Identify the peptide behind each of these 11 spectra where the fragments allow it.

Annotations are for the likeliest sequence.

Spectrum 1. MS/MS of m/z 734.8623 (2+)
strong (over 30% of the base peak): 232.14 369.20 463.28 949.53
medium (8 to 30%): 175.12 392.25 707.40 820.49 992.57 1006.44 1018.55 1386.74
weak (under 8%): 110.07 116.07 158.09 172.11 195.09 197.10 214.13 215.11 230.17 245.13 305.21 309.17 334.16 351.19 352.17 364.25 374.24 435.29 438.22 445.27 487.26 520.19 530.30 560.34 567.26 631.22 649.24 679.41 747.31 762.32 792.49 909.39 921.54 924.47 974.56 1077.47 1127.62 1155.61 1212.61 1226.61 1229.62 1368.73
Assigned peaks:
110.07 imm(H)
158.09 y1-NH3
175.12 y1
195.09 int(HG)
214.13 y2-H2O
215.11 y2-NH3
232.14 y2
245.13 int(PF)
305.21 whole tag
351.19 y3-H2O
352.17 y3-NH3
364.25 a1
369.20 y3
392.25 b1
435.29 a2
445.27 b2-H2O
463.28 b2
487.26 int(PFIE)
520.19 y4
560.34 b3
631.22 y5-H2O
649.24 y5
679.41 a4
707.40 b4
762.32 y6
792.49 a5
820.49 b5
909.39 y7
921.54 a6
949.53 b6
1006.44 y8
1077.47 y9
Peptide call: [+304.2071]-SAPFIEC[+47.9847]HGR - toss-up

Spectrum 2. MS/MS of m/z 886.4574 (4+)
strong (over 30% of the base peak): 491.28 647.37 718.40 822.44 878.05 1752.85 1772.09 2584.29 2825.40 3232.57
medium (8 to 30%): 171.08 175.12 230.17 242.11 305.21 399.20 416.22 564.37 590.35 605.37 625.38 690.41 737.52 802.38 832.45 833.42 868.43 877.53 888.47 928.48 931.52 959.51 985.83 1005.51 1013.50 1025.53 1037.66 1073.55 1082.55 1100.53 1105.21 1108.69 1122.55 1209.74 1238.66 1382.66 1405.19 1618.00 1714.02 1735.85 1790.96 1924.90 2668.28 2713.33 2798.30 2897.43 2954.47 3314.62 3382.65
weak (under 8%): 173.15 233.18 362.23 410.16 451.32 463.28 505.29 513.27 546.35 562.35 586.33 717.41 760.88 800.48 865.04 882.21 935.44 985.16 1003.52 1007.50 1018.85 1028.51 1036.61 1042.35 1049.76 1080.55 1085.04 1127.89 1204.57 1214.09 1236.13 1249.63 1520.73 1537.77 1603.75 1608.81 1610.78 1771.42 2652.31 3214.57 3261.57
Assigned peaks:
171.08 int(P[Oxidation]G)
175.12 y1
242.11 int(GAP[Oxidation])
305.21 whole tag
362.23 b1
399.20 y4-NH3
416.22 y4
463.28 a2
491.28 b2
513.27 y11 2+
562.35 a3
586.33 y6
590.35 b3
647.37 b4
690.41 a5
718.40 b5
760.88 y16-NH3 2+
832.45 int(P[Oxidation]GGK[TMTpro]GD)
833.42 y18 2+
888.47 b7
928.48 y10
959.51 b8
985.16 y30 3+
1003.52 b17 2+
1005.51 b28 3+
1025.53 y11
1082.55 y12
1236.13 y24 2+
1238.66 y13
1520.73 y16-NH3
1537.77 y16
1608.81 y17
1735.85 y19-NH3
1752.85 y19
1790.96 b14
1924.90 y21
2584.29 y25
2825.40 y28
Peptide call: [TMTpro]-GEVGAP[Oxidation]GAP[Oxidation]GGK[TMTpro]GDSGAP[Oxidation]GERGPP[Oxidation]GTAGIP[Oxidation]GAR - likely

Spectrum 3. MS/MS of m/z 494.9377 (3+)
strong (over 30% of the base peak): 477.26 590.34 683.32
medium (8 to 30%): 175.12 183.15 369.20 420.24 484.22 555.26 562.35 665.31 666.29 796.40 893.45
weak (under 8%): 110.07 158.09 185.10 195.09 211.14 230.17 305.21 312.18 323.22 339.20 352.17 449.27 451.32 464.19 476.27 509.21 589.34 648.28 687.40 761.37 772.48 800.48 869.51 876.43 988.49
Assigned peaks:
110.07 imm(H)
158.09 y1-NH3
175.12 y1
183.15 int(LP-CO)
185.10 y3 2+
195.09 int(GH)
211.14 int(LP)
305.21 whole tag
312.18 y2
339.20 int(PIQ)
352.17 y3-NH3
369.20 y3
420.24 b1
449.27 a2
477.26 b2
484.22 y4
555.26 y5
562.35 a3
590.34 b3
665.31 y6-H2O
666.29 y6-NH3
683.32 y6
687.40 b4
772.48 a5
796.40 y7
800.48 b5
876.43 y8-NH3
893.45 y8
Peptide call: [TMTpro]-N[Deamidated]GLPIQADGHR - near certain
Calculated mass: 1481.7911 Da | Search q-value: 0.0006 | Protein match: Papilin (Papln, Q9EPX2) | Protein positions: 1168-1178

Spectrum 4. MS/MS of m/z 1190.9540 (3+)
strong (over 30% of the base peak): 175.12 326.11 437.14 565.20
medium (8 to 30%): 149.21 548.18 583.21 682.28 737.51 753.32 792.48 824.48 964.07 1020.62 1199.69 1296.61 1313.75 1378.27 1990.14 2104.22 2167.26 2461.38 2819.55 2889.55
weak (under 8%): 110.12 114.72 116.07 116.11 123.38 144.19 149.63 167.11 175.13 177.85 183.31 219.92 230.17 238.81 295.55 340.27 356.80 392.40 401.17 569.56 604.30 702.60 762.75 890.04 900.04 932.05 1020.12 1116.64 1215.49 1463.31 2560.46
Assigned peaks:
175.12 y1
326.11 y2
437.14 y3-H2O
565.20 y4-H2O
583.21 y4
682.28 y5
737.51 b1
753.32 y6
824.48 b6 2+
1990.14 b9
2461.38 b13
2560.46 b14
2889.55 b17
Peptide call: [+304.2071]-K[+304.2071]K[+304.2071]M[+15.9949]ESDLTQLQTEVEEAVQEC[+47.9847]R - toss-up

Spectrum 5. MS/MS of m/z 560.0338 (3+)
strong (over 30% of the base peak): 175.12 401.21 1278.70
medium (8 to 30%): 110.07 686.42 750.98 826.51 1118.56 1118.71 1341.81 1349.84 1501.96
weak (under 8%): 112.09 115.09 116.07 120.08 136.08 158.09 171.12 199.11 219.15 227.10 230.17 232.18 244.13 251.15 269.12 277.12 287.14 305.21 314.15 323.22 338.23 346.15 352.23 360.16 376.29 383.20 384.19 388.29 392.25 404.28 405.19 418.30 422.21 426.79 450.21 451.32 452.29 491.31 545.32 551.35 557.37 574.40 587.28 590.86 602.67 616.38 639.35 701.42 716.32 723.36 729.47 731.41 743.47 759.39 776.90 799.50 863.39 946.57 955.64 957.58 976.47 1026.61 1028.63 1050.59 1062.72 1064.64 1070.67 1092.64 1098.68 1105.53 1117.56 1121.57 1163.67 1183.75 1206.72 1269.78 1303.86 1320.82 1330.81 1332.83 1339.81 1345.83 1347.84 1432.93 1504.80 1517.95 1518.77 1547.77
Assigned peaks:
112.09 imm(R-NH3)
158.09 y1-NH3
175.12 y1
305.21 whole tag
376.29 a1
404.28 b1
616.38 y5
729.47 y6
1062.72 b4
1303.86 b6
Peptide call: [TMTpro]-VK[TMTpro]P[Oxidation]LLQVTR - long shot

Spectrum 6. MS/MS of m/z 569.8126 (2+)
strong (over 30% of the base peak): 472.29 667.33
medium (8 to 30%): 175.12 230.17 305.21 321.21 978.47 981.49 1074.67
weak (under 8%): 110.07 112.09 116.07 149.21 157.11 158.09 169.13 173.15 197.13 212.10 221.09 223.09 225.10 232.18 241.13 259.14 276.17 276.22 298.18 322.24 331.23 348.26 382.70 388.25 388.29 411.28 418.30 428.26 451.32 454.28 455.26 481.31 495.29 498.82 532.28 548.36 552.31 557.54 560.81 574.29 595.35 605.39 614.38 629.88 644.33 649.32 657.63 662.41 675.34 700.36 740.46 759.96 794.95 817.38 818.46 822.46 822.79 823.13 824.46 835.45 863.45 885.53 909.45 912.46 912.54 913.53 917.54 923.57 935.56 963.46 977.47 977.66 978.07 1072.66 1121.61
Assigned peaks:
112.09 imm(R-NH3)
157.11 y1-H2O
158.09 y1-NH3
169.13 int(PV-CO)
175.12 y1
197.13 int(PV)
259.14 y2-NH3
276.17 y2
298.18 int(PVT)
305.21 whole tag
454.28 y4-H2O
455.26 y4-NH3
472.29 y4
495.29 b1
552.31 b2
560.81 precursor-H2O 2+
644.33 y6
649.32 b3-H2O
667.33 b3
863.45 b5
Peptide call: [TMTpro]-W[Trp->Kynurenin]GDPVTR - very likely
Calculated mass: 1137.6103 Da | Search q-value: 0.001 | Protein match: Vesicle-fusing ATPase (Nsf, P46460) | Protein positions: 510-516

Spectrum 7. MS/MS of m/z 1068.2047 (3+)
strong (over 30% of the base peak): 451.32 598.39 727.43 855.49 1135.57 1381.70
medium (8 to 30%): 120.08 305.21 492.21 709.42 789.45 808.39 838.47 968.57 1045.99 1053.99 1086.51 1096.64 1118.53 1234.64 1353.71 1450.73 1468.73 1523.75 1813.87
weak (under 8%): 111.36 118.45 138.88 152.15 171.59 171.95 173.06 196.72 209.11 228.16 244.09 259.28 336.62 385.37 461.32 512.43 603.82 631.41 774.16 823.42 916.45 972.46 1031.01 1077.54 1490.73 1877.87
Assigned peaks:
120.08 imm(F)
244.09 int(DQ)
305.21 whole tag
451.32 y1
461.32 b1
492.21 int(FDQT)
598.39 y2
709.42 y3-H2O
727.43 y3
789.45 b5
808.39 b13 2+
838.47 y4-NH3
855.49 y4
968.57 y5
1053.99 b17 2+
1096.64 y6
1135.57 b9
1234.64 b10
1353.71 a11
1381.70 b11
1450.73 b12-H2O
1468.73 b12
1813.87 b15-CH4SO
1877.87 b15
Peptide call: [TMTpro]-RAGAEGSSN[Deamidated]VFSM[Oxidation]FDQTQIQEFK[TMTpro] - very likely
Calculated mass: 3201.5898 Da | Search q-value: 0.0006 | Protein match: Myosin regulatory light chain 11 (Myl11, P97457) | Protein positions: 9-31

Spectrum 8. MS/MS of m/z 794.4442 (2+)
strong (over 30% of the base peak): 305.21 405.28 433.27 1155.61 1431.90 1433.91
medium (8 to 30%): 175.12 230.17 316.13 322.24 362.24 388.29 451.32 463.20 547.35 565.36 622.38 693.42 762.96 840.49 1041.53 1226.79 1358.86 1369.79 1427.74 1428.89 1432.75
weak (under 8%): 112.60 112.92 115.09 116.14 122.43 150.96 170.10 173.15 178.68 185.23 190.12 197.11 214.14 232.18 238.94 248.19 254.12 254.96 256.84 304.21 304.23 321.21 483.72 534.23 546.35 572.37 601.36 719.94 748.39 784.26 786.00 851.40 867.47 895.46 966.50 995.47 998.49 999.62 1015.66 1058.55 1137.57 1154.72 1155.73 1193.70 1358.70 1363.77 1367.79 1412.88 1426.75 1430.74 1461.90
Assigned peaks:
305.21 whole tag
405.28 a1
433.27 b1
451.32 y1
463.20 int(PW[Dioxidation]F)
534.23 int(PW[Dioxidation]FA)
547.35 y2-H2O
565.36 y2
622.38 y3
693.42 y4
748.39 b3
840.49 y5
867.47 a4
895.46 b4
966.50 b5
1041.53 y6-NH3
1058.55 y6
1137.57 b7
1155.61 y7
Peptide call: [TMTpro]-QPW[Dioxidation]FAGNK[TMTpro] - very likely
Calculated mass: 1586.8702 Da | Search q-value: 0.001

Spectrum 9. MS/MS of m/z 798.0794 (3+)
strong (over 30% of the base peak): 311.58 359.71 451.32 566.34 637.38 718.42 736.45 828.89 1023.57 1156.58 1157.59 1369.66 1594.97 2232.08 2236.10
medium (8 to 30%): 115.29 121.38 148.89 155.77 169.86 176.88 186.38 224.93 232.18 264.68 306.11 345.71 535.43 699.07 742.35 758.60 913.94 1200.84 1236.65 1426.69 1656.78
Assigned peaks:
359.71 b3 2+
451.32 y1
566.34 y2
637.38 y3
718.42 b3
736.45 y4
828.89 b12 2+
913.94 b14 2+
1023.57 y7
1157.59 b7
1369.66 b9
1426.69 b10
1656.78 b12
Peptide call: [TMTpro]-QREE[Dehydrated]QAEPDGTEVADK[TMTpro] - toss-up; else [TMTpro]-QREEQAE[Dehydrated]PDGTEVADK[TMTpro] - toss-up

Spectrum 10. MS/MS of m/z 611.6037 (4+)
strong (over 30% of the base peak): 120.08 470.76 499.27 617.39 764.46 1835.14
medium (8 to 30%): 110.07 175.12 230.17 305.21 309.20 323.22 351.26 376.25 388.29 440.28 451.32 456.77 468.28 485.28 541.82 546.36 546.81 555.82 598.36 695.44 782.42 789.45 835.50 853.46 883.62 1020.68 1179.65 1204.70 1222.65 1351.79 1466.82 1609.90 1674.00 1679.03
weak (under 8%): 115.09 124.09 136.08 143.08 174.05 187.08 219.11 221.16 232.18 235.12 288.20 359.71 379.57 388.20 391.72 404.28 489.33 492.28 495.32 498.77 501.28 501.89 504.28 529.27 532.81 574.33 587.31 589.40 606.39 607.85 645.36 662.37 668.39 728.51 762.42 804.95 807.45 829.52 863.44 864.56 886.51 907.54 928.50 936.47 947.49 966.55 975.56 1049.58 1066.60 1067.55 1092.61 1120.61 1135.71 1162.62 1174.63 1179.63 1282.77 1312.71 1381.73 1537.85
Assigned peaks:
110.07 imm(H)
120.08 imm(F)
305.21 whole tag
376.25 b1
451.32 y1
489.33 b2
546.36 b3
589.40 a4
617.39 b4
764.46 b5
804.95 y9 2+
835.50 b6
883.62 y2
1020.68 y3
1135.71 y4
1282.77 y5
1351.79 y6
1466.82 y7
1537.85 y8
Peptide call: [TMTpro]-AIGAFAAADS[Dehydrated]FDHK[TMTpro]K[TMTpro] - likely; else [TMTpro]-AIGAFAAAD[Dehydrated]SFDHK[TMTpro]K[TMTpro] - long shot; else [TMTpro]-AIGAFAAADSFD[Dehydrated]HK[TMTpro]K[TMTpro] - long shot
Protein match: Parvalbumin alpha (Pvalb, P32848) | Protein positions: 15-29

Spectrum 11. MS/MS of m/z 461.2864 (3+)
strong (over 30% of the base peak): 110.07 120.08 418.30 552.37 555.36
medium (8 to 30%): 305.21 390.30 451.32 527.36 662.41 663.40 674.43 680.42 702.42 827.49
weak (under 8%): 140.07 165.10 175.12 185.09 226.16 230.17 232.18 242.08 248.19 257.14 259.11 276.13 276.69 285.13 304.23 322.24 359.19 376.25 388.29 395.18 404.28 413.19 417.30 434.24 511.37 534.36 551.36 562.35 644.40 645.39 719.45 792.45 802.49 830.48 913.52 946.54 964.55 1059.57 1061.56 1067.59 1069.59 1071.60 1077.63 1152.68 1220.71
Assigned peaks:
226.16 y1 2+
276.69 y2 2+
305.21 whole tag
390.30 a1
418.30 b1
451.32 y1
534.36 y2-H2O
552.37 y2
662.41 y3-H2O
663.40 y3-NH3
680.42 y3
Peptide call: [TMTpro]-LAPN[Deamidated]QTK[TMTpro] picked at isotope +1 - likely; else [TMTpro]-LAPNQTK[TMTpro] picked at isotope +2 - long shot

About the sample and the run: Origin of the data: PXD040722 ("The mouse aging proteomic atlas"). Biological source: Mus musculus. Proteins were digested with trypsin. Acquisition instrument: Orbitrap Fusion Lumos.